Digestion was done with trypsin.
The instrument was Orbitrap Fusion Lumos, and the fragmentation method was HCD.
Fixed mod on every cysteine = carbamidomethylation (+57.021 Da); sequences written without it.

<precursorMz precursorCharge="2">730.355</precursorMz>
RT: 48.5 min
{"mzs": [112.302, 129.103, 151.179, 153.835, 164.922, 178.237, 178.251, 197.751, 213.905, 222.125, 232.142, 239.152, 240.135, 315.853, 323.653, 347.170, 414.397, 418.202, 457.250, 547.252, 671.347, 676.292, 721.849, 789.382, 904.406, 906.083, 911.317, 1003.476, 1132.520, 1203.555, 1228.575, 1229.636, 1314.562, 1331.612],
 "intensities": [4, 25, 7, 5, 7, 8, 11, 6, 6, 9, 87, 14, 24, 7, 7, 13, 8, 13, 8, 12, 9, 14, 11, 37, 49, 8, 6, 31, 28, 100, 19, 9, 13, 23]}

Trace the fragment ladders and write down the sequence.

Precursor at m/z 730.355 and 2+, hence neutral mass 1458.695 Da.

In the y series, reading runs from the C-terminus and begins at water plus a proton (19.018):
y2 232.142: +213.124 = a gap that fits G + R, or N + V (order open)
y3 347.170: +115.028 = a gap consistent with D
y4 418.202: +71.032 = A
y5 547.252: +129.050 = E
y6 676.292: +129.040 = E
y7 789.382: +113.090 = L/I
y8 904.406: +115.024 = D
y9 1003.476: +99.070 = V
y10 1132.520: +129.044 = E
y11 1203.555: +71.035 = A
y12 1331.612: +128.057 = Q
Intact peptide (MH+) less the final y ion: 128.09 = K

Beginning at a proton (1.007), read the b ions from the N-terminus:
b ion 671.347: +670.340 = an open gap
b ion 1228.575: +557.228 = an open gap
Between the last b ion and the whole peptide (MH+ - H2O): 213.12 = a gap that fits G + R, or N + V (order open)

Partial sequence: KQAEVDLEEA[115.028][213.124]. L = Leu or Ile.

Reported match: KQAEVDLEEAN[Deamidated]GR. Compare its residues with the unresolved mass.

115.028 = N[Deamidated] (calculated 115.027)
213.124 = GR (calculated 213.123)
The peptide's calculated mass is 1458.695 Da.

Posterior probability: 0.99
Peak labels:
mz,ion
232.142,y2
239.152,b2-H2O
240.135,b2-NH3
347.170,y3
418.202,y4
547.252,y5
671.347,b6
676.292,y6
721.849,precursor-NH3++
789.382,y7
904.406,y8
1003.476,y9
1132.520,y10
1203.555,y11
1228.575,b11
1331.612,y12